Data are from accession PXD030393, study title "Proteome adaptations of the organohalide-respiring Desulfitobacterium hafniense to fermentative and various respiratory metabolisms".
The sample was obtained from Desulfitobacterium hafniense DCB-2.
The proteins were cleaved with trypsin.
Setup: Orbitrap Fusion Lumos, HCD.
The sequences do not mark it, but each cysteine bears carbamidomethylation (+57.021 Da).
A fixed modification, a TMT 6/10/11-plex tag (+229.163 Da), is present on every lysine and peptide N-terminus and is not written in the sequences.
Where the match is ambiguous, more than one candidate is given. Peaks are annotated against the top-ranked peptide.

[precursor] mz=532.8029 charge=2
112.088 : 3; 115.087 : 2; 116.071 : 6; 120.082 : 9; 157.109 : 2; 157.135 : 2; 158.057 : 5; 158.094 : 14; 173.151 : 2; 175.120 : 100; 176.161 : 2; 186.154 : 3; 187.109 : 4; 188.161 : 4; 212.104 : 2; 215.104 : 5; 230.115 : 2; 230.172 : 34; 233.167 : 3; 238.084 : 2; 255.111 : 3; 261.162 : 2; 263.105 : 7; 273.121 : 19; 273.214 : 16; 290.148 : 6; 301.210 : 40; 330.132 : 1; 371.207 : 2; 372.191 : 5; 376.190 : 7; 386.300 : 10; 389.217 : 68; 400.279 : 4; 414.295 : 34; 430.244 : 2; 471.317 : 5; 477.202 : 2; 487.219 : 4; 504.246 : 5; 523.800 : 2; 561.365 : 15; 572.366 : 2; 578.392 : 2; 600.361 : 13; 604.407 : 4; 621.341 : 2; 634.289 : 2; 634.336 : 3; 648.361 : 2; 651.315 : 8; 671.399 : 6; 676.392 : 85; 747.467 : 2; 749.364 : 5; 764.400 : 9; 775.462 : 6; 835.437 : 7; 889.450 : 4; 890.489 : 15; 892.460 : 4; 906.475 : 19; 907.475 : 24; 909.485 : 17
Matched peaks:
y1	175.120
y2	290.148
y3	389.217
y4	504.246
y5	651.315
y6	764.400
b1	301.210
b2	414.295
b3	561.365
b4	676.392
b5	775.462
b6	890.489
y1-H2O	157.109
y1-NH3	158.094
y2-NH3	273.121
y3-H2O	371.207
y3-NH3	372.191
y4-NH3	487.219
y5-NH3	634.289
a1	273.214
a2	386.300
a5	747.467
prec-H2O 2+	523.800
internal DV-CO	187.109
internal DV	215.104
internal IF-CO	233.167
internal IF	261.162
internal FD	263.105
internal DVD	330.132
internal IFD	376.190
internal FDVD	477.202
Imm-R-NH3	112.088
Imm-F	120.082
intact tag	230.172
Candidate sequences:
* AIFDVDR (secure)
Elemental formula: C45[13C]4H78N11[15N]O14 | Cleavages seen: 6 of 6 | Source protein: Band 7 protein (Dhaf_0786, B8FWW4) | Protein positions: 127-133 | Precursor neutral mass: 1063.591 Da